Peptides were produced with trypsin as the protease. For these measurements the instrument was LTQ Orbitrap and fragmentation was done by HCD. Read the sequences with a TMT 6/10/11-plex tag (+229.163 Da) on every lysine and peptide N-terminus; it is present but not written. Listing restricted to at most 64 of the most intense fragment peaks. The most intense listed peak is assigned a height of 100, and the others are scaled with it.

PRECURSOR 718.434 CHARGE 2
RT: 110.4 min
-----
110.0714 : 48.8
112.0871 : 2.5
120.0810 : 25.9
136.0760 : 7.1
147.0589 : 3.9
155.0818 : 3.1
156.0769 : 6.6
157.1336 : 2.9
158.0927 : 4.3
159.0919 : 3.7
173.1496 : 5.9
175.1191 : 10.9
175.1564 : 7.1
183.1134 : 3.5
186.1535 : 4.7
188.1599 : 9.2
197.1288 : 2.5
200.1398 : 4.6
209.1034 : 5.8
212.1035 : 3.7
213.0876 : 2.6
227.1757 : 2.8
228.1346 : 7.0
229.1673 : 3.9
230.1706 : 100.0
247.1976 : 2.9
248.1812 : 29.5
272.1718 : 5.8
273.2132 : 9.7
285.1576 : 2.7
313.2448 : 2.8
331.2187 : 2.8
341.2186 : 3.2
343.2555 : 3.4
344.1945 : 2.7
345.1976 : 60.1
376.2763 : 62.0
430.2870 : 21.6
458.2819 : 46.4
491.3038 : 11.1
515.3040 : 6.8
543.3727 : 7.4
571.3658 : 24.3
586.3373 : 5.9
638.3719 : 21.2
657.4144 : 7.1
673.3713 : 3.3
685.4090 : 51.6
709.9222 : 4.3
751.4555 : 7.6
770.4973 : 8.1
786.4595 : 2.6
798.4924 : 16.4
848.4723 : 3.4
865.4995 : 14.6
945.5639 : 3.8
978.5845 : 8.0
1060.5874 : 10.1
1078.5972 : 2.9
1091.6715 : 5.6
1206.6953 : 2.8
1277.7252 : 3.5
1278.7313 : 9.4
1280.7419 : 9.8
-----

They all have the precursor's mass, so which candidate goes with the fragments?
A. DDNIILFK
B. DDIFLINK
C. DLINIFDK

(C)

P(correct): 99%
Peak assignments: y1 +K at 376.28, y2 +D at 491.30, y3 +F at 638.37, y4 +I at 751.46, y5 +N at 865.50, y6 +I at 978.58, y7 +L at 1091.67, b1 +D at 345.20, b2 +L at 458.28, b3 +I at 571.37, b4 +N at 685.41, b5 +I at 798.49, b6 +F at 945.56, b7 +D at 1060.59, y5-NH3 at 848.47, a2 at 430.29, a3 at 543.37, a4 at 657.41, a5 at 770.50, precursor-NH3++ at 709.92, IN-CO internal at 200.14, LI internal at 227.18, IN internal at 228.13, LIN internal at 341.22, imm. F at 120.08, cleaved tag at 230.17